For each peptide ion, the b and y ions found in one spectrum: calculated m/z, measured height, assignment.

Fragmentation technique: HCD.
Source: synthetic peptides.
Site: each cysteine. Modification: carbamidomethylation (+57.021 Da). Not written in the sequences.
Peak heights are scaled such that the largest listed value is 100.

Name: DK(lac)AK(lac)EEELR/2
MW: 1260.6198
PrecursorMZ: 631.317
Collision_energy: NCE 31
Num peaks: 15
175.119 100 y1
288.203 11 y2
294.155 1 b4 2+
316.150 38 b2
387.187 19 b3
417.246 6 y3
473.746 3 y7 2+
546.288 13 y4
573.804 5 y8 2+
587.304 6 b4
675.331 32 y5
716.346 2 b5
845.389 1 b6
875.447 42 y6
946.484 83 y7

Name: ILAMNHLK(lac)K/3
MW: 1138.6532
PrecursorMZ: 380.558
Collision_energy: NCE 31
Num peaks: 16
147.113 53 y1
227.175 12 b2
298.213 1 b3
299.190 14 y4 2+
347.229 28 y2
356.211 12 y5 2+
421.731 27 y6 2+
457.250 100 y7 2+
460.313 18 y3
497.281 1 b8 2+
513.792 29 y8 2+
597.372 16 y4
680.355 4 b6
711.415 30 y5
842.455 26 y6
913.492 6 y7

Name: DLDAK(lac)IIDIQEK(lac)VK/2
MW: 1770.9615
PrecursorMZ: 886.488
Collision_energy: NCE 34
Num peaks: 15
147.113 38 y1
229.118 66 b2
246.181 9 y2
344.145 71 b3
415.182 33 b4
446.297 26 y3
575.340 36 y4
615.298 38 b5
703.398 16 y5
728.383 10 b6
816.483 31 y6
931.509 62 y7
1044.594 100 y8
1157.678 75 y9
1357.794 28 y10

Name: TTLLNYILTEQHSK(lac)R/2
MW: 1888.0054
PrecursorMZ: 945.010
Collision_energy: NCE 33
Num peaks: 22
175.119 12 y1
203.103 15 b2
316.187 18 b3
375.235 6 y2
429.271 6 b4
462.267 14 y3
479.241 3 y7 2+
543.314 4 b5
599.326 17 y4
673.857 4 y10 2+
706.377 9 b6
727.385 20 y5
730.878 6 y11 2+
787.420 3 y12 2+
856.427 21 y6
957.475 50 y7
1070.559 100 y8
1183.643 62 y9
1346.706 39 y10
1460.749 52 y11
1573.833 14 y12
1686.917 5 y13

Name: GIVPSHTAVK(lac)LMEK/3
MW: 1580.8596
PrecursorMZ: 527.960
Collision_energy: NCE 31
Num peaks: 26
147.113 66 y1
171.113 100 b2
270.181 16 b3
276.155 21 y2
296.166 4 b6 2+
360.702 1 y5 2+
382.208 4 b8 2+
407.196 16 y3
431.743 1 b9 2+
454.266 1 b5
496.278 6 y8 2+
520.280 14 y4
531.801 1 b10 2+
564.808 19 y9 2+
608.324 10 y10 2+
656.850 73 y11 2+
692.373 1 b7
706.384 34 y12 2+
720.396 16 y5
763.410 3 b8
819.464 5 y6
890.502 15 y7
991.549 19 y8
1128.608 3 y9
1215.640 2 y10
1312.693 1 y11

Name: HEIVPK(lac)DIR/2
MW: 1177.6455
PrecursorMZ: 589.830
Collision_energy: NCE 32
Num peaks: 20
175.119 16 y1
267.109 95 b2
288.203 100 y2
350.703 3 y5 2+
380.193 42 b3
388.719 1 b6 2+
403.230 3 y3
446.232 1 b7 2+
479.261 36 b4
502.774 1 b8 2+
521.301 1 y8 2+
576.314 1 b5
603.346 2 y4
700.399 67 y5
776.430 1 b6
799.467 38 y6
891.457 14 b7
912.551 77 y7
1004.541 1 b8
1041.594 48 y8

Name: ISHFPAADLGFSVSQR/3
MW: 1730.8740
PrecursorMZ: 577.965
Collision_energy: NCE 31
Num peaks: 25
175.119 100 y1
201.123 23 b2
303.178 3 y2
338.182 6 b3
362.193 1 y6 2+
362.692 1 b7 2+
390.210 13 y3
420.206 5 b8 2+
447.246 5 y8 2+
485.251 5 b4
489.278 11 y4
540.278 1 y10 2+
576.310 30 y5
578.793 14 b11 2+
582.303 2 b5
653.341 2 b6
723.378 7 y6
724.378 6 b7
766.386 2 y14 2+
780.400 14 y7
839.405 14 b8
893.484 2 y8
1009.510 10 b10
1079.548 1 y10
1156.579 1 b11

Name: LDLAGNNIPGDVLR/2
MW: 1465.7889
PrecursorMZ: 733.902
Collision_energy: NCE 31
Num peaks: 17
175.119 100 y1
229.118 71 b2
288.203 10 y2
342.202 20 b3
387.271 10 y3
470.261 3 b5
563.304 2 y11 2+
584.304 4 b6
656.373 60 y6
698.347 13 b7
811.431 3 b8
883.500 15 y8
997.543 3 y9
1054.564 17 y10
1125.601 13 y11
1179.600 2 b12
1238.685 3 y12

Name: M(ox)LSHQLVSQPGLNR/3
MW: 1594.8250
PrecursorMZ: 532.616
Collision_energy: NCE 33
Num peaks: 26
175.119 7 y1
261.127 2 b2
278.664 21 y5 2+
289.162 3 y2
307.142 11 b5 2+
348.159 2 b3
363.684 9 b6 2+
402.246 4 y3
413.218 3 b7 2+
456.734 1 b8 2+
459.267 19 y4
485.218 4 b4
492.285 1 y9 2+
520.763 3 b9 2+
556.315 100 y10 2+
556.320 100 y5
613.276 17 b5
668.360 2 y12 2+
726.360 29 b6
771.411 21 y7
825.429 10 b7
870.479 2 y8
912.461 3 b8
983.563 1 y9
1040.519 6 b9
1111.622 1 y10

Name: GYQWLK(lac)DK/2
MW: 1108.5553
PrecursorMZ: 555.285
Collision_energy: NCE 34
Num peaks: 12
147.113 36 y1
221.092 30 b2
262.140 38 y2
288.174 4 y4 2+
349.151 17 b3
445.243 1 y6 2+
462.256 100 y3
535.230 5 b4
575.340 74 y4
648.314 1 b5
761.419 96 y5
889.478 28 y6

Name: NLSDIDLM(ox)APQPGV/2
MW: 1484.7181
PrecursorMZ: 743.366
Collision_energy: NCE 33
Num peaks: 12
175.108 5 y2
228.134 18 b2
272.160 100 y3
315.166 2 b3
430.193 7 b4
497.272 8 y5
543.277 3 b5
568.309 6 y6
658.304 5 b6
771.388 14 b7
918.424 4 b8
989.461 5 b9

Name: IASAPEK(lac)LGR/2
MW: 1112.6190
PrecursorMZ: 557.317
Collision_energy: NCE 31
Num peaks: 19
175.119 8 y1
185.128 43 b2
232.140 6 y2
272.160 36 b3
337.695 1 y5 2+
343.198 3 b4
345.224 5 y3
385.208 1 b7 2+
386.222 63 y6 2+
421.740 9 y7 2+
440.250 18 b5
545.341 9 y4
674.383 6 y5
769.409 1 b7
771.436 100 y6
842.473 14 y7
882.493 1 b8
929.505 47 y8
1000.542 20 y9

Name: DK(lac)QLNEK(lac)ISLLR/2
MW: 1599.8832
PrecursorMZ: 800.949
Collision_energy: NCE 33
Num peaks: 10
175.119 100 y1
288.203 13 y2
316.150 50 b2
444.209 44 b3
488.319 30 y4
601.403 15 y5
930.562 21 y7
1044.605 49 y8
1157.689 66 y9
1285.747 35 y10

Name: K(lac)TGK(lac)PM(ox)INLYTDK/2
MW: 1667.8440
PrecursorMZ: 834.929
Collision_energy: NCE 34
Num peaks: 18
147.113 17 y1
262.140 17 y2
302.171 60 b2
359.193 45 b3
363.187 23 y3
526.251 26 y4
555.779 11 y9 2+
559.309 28 b4
639.335 18 y5
753.378 27 y6
803.397 8 b6
866.462 20 y7
1013.497 4 y8
1030.524 4 b8
1110.550 100 y9
1310.666 8 y10
1367.688 17 y11
1468.735 5 y12